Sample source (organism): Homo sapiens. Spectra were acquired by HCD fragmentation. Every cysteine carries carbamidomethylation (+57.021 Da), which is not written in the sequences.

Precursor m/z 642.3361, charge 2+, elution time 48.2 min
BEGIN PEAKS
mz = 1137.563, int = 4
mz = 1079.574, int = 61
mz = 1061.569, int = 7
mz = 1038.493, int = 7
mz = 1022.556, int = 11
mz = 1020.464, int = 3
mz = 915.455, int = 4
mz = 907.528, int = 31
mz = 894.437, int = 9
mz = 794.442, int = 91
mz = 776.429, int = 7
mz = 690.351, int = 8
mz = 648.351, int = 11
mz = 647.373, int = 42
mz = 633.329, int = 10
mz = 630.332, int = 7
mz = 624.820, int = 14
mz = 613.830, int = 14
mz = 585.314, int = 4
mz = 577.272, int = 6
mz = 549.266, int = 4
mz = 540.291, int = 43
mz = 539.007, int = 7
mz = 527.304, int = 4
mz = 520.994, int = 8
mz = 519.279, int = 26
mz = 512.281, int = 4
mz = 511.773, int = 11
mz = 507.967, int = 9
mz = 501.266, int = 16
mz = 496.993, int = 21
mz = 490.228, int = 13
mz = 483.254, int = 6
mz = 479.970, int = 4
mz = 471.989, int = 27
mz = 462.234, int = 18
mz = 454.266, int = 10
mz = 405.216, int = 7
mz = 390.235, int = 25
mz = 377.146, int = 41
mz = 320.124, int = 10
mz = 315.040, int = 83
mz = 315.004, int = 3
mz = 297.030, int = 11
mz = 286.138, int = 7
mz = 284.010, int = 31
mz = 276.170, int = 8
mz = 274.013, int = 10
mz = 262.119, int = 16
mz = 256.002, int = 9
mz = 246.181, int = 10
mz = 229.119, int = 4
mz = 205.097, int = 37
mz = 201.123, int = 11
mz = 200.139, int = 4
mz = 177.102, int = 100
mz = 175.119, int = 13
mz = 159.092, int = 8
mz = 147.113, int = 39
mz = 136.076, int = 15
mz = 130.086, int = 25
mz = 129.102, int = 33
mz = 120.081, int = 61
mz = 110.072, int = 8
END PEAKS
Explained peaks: 120.081: imm. F, 129.102: y1-H2O, 130.086: y1-NH3, 147.113: y1, 177.102: a2, 201.123: int DI-CO, 205.097: b2, 229.119: int DI, 246.181: y2, 262.119: b3, 276.170: int FK, 286.138: int GDI, 320.124: int FGD, 377.146: b4, 390.235: y4, 405.216: int FKE, 454.266: y8(2+), 462.234: a5, 490.228: b5, 501.266: y5-H2O, 519.279: y5, 540.291: y10(2+), 613.830: y11(2+), 633.329: precursor-H2O(2+), 647.373: y6, 776.429: y7-H2O, 794.442: y7, 894.437: b8, 907.528: y8, 1022.556: y9, 1038.493: b10, 1061.569: y10-H2O, 1079.574: y10, 1137.563: b11
Top candidate: GFGDIFKEGSVK (very high, 99%)
Modifications: none | Formula: C59H90N14O18 | Matched intensity: 70% | Bond coverage: 10 of 11 | Protein's organism: Homo sapiens | Observed mass: 1282.658 Da | Order not shown by the fragments: G9-S10